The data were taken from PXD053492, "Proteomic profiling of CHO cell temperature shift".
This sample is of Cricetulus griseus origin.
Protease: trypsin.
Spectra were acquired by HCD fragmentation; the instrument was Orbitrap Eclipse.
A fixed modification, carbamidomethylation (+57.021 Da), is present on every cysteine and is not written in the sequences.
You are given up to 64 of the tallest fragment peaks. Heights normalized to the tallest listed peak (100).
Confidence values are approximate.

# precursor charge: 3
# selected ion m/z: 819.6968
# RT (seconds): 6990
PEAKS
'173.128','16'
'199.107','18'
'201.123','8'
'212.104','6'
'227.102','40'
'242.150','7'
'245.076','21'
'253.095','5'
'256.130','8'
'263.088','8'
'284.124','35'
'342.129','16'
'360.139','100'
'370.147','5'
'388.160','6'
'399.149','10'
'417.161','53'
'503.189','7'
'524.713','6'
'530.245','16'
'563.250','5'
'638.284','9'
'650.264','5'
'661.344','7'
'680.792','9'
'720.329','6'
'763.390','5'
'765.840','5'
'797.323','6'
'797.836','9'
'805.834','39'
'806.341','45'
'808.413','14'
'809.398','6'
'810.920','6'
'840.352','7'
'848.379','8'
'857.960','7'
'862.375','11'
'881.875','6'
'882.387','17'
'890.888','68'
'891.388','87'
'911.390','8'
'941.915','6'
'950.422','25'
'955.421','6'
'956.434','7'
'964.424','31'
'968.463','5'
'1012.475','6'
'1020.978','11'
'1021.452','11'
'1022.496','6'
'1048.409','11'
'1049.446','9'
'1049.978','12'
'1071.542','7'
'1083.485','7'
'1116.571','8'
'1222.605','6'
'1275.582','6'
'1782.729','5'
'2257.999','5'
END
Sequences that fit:
#1 YSHDFNFHINYGDLGFLGPED	near certain, 99%
Monoisotopic mass: 2456.0709 Da; Precursor error: -1.0 ppm; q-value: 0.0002; Cleavage: one end was not made by the enzyme; Residues whose order the peaks leave open: Y1-H3, N6-H8, I9-N10, Y11-D13, E20-D21
Annotated peaks:
199.11 internal PE-28
227.10 internal PE
245.08 y2-18
253.10 internal HD
263.09 y2
284.12 internal GPE
342.13 y3-18
360.14 y3
370.15 b3-18
388.16 b3
399.15 y4-18
417.16 y4
503.19 b4
524.71 b8(2+)
530.25 y5
638.28 b10(2+)
650.26 b5
797.32 b13-17(2+)
805.83 b13(2+)
806.34 b13(2+) 13C
862.38 b14(2+)
881.88 b15-18(2+)
882.39 b15-17(2+)
890.89 b15(2+)
891.39 b15(2+) 13C
955.42 b16-18(2+)
964.42 b16(2+)
1020.98 b17(2+)